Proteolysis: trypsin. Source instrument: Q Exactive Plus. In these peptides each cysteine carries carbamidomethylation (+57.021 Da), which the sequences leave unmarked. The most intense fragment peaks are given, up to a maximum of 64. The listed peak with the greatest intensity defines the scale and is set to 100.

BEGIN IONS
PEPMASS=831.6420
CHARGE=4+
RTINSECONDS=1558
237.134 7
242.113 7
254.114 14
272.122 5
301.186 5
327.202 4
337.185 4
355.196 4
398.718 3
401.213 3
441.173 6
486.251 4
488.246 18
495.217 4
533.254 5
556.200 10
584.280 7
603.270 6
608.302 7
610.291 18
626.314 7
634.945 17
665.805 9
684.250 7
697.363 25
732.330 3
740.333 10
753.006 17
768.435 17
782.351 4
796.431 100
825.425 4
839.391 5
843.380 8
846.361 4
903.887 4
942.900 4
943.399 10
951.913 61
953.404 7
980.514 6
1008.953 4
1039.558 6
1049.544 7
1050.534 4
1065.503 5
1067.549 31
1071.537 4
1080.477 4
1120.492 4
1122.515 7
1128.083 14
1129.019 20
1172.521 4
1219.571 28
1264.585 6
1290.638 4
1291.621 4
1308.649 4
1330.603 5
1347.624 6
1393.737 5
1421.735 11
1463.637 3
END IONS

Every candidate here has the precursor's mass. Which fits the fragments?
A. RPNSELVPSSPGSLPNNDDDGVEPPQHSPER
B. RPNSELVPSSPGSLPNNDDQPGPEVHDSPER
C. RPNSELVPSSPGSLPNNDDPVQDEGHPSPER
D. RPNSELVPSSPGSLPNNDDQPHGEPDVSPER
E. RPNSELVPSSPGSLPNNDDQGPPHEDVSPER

Which one? B, RPNSELVPSSPGSLPNNDDQPGPEVHDSPER. Matched b and y ions stand at 20 for A, 28 for B, 20 for C, 23 for D and 24 for E.

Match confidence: near certain
Annotated peaks: 237.134 b2-NH3 | 242.113 int. SPG | 254.114 int. PSS-H2O | 272.122 int. PSS | 355.196 int. PGSL | 398.718 b7++ | 401.213 y3 | 441.173 int. PNND | 488.246 y4 | 533.254 y9++ | 556.200 int. PNNDD | 584.280 b5 | 603.270 y5 | 610.291 y11++ | 634.945 y17+++ | 665.805 y12-NH3++ | 697.363 b6 | 740.333 y6 | 753.006 y21+++ | 768.435 a7 | 796.431 b7 | 839.391 y7 | 843.380 y24+++ | 846.361 y15++ | 942.900 y17-H2O++ | 943.399 y17-NH3++ | 951.913 y17++ | 980.514 b9 | 1039.558 a10 | 1049.544 b10-H2O | 1050.534 b10-NH3 | 1065.503 y9 | 1067.549 b10 | 1080.477 y20++ | 1120.492 y21-NH3++ | 1122.515 y10 | 1129.019 y21++ | 1172.521 y22++ | 1219.571 y11 | 1264.585 y24++ | 1290.638 b13-H2O | 1291.621 b13-NH3 | 1308.649 b13 | 1330.603 y12-NH3 | 1347.624 y12 | 1393.737 a14 | 1421.735 b14